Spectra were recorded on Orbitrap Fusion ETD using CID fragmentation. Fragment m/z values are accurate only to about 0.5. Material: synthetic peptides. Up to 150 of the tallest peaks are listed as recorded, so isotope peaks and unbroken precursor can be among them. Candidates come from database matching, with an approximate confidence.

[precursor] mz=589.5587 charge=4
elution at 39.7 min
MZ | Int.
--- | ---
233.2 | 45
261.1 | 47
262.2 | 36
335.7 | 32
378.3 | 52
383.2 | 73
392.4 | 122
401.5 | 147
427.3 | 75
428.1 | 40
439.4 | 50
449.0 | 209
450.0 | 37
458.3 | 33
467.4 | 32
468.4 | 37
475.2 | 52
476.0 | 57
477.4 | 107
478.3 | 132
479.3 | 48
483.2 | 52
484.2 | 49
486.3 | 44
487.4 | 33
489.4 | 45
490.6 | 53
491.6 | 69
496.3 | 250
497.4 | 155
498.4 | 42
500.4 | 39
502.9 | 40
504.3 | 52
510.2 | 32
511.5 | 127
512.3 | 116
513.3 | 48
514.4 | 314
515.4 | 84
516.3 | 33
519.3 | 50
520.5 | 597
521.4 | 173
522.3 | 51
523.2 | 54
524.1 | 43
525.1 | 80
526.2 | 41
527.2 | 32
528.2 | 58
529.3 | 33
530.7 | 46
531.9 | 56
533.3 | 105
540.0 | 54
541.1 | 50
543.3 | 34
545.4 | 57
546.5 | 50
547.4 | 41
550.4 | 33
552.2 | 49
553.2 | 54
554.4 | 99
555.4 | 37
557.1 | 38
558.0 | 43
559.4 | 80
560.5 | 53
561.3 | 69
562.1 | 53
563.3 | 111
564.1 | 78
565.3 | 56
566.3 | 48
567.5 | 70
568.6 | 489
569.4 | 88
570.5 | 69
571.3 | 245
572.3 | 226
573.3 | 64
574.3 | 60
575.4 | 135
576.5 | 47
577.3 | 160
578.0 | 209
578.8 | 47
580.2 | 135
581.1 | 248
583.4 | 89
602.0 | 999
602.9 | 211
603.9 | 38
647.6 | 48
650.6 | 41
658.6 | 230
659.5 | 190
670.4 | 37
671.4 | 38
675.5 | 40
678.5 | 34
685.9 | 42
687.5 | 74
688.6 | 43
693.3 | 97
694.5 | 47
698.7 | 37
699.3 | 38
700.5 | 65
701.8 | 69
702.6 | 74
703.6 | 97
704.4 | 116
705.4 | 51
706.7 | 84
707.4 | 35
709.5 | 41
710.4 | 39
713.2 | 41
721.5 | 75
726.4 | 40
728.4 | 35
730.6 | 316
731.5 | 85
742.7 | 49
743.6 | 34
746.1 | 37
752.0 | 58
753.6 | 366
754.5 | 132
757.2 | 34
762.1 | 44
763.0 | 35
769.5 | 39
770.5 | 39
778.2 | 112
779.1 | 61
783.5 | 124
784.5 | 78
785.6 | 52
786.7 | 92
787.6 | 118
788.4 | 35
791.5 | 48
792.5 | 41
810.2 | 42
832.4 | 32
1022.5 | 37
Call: HTFHFLLGSIYGEC(+57.02)PVPKPR
Estimated confidence: 99%
Other candidates: -
Modified residues: carbamidomethylation on C14; Chemical formula: C110H163N29O27S; Theoretical neutral mass: 2354.1994 Da; Error: +2.7 ppm; Cleavages seen: 9 of 19; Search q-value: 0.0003; Peptide ends: one end was not made by the enzyme; Residues the ladder does not order: H1-T2, F3-H4, Y11-C14, P15-R20
Fragment assignments: b6 2+ = 392.4, b7 2+ = 449.0, b8 2+ = 477.4, y9 2+ or b9 2+ = 520.5, b4 = 523.2, b10-H2O 2+ = 568.6, b10 2+ = 577.3, y10 2+ = 602.0, y11 2+ = 658.6, b5 = 670.4, y6 = 693.3, y6 isotope = 694.5, y18 3+ = 706.7, y13 2+ = 730.6, b6 = 783.5, b6 isotope = 784.5